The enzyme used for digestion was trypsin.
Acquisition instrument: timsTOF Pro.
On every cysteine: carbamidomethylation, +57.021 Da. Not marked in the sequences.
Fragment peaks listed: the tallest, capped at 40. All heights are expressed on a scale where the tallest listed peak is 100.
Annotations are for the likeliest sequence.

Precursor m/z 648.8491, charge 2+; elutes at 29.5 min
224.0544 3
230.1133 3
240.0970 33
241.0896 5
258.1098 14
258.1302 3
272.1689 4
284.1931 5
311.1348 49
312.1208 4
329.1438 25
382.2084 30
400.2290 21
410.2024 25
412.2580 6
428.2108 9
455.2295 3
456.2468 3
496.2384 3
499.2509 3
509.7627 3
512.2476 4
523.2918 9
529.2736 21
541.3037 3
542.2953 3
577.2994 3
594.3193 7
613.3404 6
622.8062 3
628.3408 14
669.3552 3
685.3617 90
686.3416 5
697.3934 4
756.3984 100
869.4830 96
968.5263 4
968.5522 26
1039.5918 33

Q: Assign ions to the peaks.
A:
- y2 +PR, 272.1689
- y4 +GA, 400.2290
- y5 +E, 529.2736
- y6 +V, 628.3408
- y7 +G, 685.3617
- y8 +A, 756.3984
- y9 +L, 869.4830
- y10 +V, 968.5522
- y11 +A, 1039.5918
- b2 +EQ, 258.1098
- b3 +A, 329.1438
- b4 +V, 428.2108
- b5 +L, 541.3037
- b7 +AG, 669.3552
- y5-NH3, 512.2476
- b2-H2O, 240.0970
- b3-H2O, 311.1348
- b3-NH3, 312.1208
- b4-H2O, 410.2024
- b5-H2O, 523.2918
- b6-H2O, 594.3193
- a2, 230.1133
- int. QAVL, 412.2580

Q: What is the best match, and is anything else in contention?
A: EQAVLAGVEGAPR [very strong]

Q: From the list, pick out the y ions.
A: y2, y4, y5, y6, y7, y8, y9, y10 and y11.

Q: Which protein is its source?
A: ABC transporter-associated protein SufB (sufB, A0A0H3C9H3), residues 119 to 131.

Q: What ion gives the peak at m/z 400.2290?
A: mz=400.2290; ion=y4; description=the last 4 residues (GAPR), charge 1+